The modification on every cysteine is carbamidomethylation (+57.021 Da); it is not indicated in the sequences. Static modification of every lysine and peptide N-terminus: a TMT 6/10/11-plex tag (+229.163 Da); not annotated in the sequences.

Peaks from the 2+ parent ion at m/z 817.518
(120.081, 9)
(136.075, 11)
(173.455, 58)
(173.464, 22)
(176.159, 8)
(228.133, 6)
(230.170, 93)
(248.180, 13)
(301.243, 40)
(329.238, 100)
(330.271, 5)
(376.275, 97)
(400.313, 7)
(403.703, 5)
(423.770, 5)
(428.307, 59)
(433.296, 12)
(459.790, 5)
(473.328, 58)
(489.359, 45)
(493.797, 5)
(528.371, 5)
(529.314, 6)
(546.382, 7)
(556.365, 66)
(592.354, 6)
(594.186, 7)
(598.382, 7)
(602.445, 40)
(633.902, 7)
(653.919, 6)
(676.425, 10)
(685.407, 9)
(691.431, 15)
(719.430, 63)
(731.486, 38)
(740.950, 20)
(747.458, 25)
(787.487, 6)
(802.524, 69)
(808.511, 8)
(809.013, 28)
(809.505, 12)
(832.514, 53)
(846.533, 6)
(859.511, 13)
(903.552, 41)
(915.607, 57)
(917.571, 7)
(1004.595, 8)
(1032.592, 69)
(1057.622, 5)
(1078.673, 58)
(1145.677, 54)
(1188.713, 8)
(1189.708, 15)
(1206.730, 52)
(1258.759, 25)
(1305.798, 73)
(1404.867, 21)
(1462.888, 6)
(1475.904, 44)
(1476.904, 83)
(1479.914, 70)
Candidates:
#1 VVQYLAELLK (very high, 99%)
Modifications: only the fixed ones | Elemental formula: C72[13C]8H134N14[15N]2O19 | Theoretical neutral mass: 1633.0220 Da | Matched intensity: 69% | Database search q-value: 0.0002 | Source protein: Guanine nucleotide exchange protein SMCR8 (SMCR8, Q8TEV9) | Residues: 901-910 | Species: Homo sapiens | Order not fixed by the main ion series: none
Annotation:
136.075,immonium Y
228.133,internal VQ
230.170,cleaved tag
301.243,a1
329.238,b1
376.275,y1
400.313,a2
428.307,b2
489.359,y2
528.371,a3
556.365,b3
602.445,y3
691.431,a4
719.430,b4
731.486,y4
802.524,y5
808.511,precursor-H2O^2+
809.013,precursor-NH3^2+
832.514,b5
903.552,b6
915.607,y6
1004.595,a7
1032.592,b7
1078.673,y7
1145.677,b8
1188.713,y8-H2O
1189.708,y8-NH3
1206.730,y8
1258.759,b9
1305.798,y9

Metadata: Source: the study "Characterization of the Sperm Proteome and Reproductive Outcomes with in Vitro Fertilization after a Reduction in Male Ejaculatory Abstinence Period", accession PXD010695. Origin (species): Homo sapiens. Recorded for this sample: material: sperm from semen; clinical group: normal. Proteolytic enzyme: trypsin. The instrument in this experiment was Orbitrap Fusion; ions were fragmented by HCD.